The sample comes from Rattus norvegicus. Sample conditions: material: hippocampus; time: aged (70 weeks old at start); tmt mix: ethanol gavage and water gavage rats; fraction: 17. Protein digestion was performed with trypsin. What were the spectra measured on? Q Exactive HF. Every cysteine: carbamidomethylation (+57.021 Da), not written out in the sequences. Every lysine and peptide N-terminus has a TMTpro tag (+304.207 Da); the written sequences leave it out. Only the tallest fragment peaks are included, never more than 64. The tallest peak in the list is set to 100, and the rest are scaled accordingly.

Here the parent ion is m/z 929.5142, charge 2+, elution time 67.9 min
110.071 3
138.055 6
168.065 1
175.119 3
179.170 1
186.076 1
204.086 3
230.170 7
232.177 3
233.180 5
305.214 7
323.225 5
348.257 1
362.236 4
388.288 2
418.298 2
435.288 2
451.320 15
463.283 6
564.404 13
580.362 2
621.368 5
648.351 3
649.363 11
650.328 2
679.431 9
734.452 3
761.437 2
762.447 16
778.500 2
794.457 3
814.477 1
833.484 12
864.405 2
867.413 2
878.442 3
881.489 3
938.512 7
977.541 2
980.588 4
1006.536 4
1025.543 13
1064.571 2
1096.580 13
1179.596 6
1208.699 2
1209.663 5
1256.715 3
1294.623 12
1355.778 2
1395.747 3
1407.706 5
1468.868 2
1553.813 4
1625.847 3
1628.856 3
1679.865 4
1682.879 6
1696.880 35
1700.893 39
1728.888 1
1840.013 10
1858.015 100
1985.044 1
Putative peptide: GTWLASGSDDLK
Chance of being right: 99%
Close rivals: nothing close
Molecular formula: C70[13C]14H134N16[15N]4O26; Precursor error: +0.5 ppm; Cleavages seen: 11 of 11; Residues the ladder does not order: none
Interpreted peaks: 305.214 -> tag ion; 362.236 -> b1; 435.288 -> a2; 451.320 -> y1; 463.283 -> b2; 564.404 -> y2; 621.368 -> a3; 649.363 -> b3; 679.431 -> y3; 734.452 -> a4; 762.447 -> b4; 794.457 -> y4; 833.484 -> b5; 881.489 -> y5; 938.512 -> y6; 977.541 -> b7; 1025.543 -> y7; 1064.571 -> b8; 1096.580 -> y8; 1179.596 -> b9; 1209.663 -> y9; 1294.623 -> b10; 1395.747 -> y10; 1407.706 -> b11; 1858.015 -> precursor